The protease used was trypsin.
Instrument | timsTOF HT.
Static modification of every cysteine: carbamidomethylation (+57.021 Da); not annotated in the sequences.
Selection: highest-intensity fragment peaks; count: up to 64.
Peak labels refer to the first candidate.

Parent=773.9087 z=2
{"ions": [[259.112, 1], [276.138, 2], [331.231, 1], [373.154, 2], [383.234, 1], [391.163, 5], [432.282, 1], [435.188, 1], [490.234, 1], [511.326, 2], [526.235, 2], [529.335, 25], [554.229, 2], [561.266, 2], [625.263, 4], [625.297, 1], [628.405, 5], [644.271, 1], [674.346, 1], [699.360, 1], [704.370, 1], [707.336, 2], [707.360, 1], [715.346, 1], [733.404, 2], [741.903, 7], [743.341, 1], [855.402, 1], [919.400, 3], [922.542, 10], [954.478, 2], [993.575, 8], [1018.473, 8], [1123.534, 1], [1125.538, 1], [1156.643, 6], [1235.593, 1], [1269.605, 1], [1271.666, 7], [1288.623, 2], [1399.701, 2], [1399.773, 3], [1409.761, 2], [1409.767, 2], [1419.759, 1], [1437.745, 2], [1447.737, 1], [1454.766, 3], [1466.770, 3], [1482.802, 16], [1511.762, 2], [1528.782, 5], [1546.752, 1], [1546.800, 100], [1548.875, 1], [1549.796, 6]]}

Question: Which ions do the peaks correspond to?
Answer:
mz,ion
331.23,y3
432.28,y4
529.34,y5
628.41,y6
922.54,y8
993.58,y9
1156.64,y10
1271.67,y11
1399.77,y12
276.14,b2
391.16,b3
554.23,b4
625.26,b5
919.40,b7
1018.47,b8
511.33,y5-H2O
259.11,b2-NH3
373.15,b3-H2O
490.23,b4-CH4SO
561.27,b5-CH4SO
855.40,b7-CH4SO
954.48,b8-CH4SO
1269.61,b11-H2O
526.24,a4
741.90,precursor-CH4SO^2
1546.80,precursor

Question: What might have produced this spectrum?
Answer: M(+15.99)KDYAFFVPTALK
Reliability: firm, 99%

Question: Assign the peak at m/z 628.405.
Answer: m/z 628.405 corresponds to y6, i.e. the last 6 residues (VPTALK), charge 1+.

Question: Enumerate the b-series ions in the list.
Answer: b2, b3, b4, b5, b7 and b8.